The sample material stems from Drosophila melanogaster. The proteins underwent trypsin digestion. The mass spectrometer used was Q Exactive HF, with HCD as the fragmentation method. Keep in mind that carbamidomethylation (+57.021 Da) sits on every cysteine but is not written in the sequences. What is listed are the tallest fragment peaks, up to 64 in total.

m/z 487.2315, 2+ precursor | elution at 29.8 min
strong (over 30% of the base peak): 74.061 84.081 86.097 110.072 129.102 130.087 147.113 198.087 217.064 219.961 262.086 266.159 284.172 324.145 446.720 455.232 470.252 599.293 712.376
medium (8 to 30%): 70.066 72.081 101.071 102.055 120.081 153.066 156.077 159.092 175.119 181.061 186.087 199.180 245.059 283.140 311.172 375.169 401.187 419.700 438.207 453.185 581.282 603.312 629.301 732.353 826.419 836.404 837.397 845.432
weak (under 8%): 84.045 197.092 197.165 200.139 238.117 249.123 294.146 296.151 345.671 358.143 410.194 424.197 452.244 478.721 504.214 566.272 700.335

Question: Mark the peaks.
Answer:
84.045 → immonium E-H2O
84.081 → immonium K-NH3
86.097 → immonium L/I
102.055 → immonium E
110.072 → immonium H
129.102 → y1-H2O+
130.087 → y1-NH3+
147.113 → y1+
159.092 → immonium W
198.087 → b2-CH4SO+
245.059 → b2-NH3+
262.086 → b2+
266.159 → y2-H2O+
284.172 → y2+
311.172 → b3-CH4SO+
358.143 → b3-NH3+
375.169 → b3+
452.244 → y3-H2O+
453.185 → int(EWH)
455.232 → precursor-CH4SO++
470.252 → y3+
478.721 → precursor-NH3++
504.214 → b4+
566.272 → int(LEWH)
581.282 → y4-H2O+
599.293 → y4+
712.376 → y5+
826.419 → y6+

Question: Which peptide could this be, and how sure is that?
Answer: M[Oxidation]NLEWHK
How sure: 0.99
Next best: none found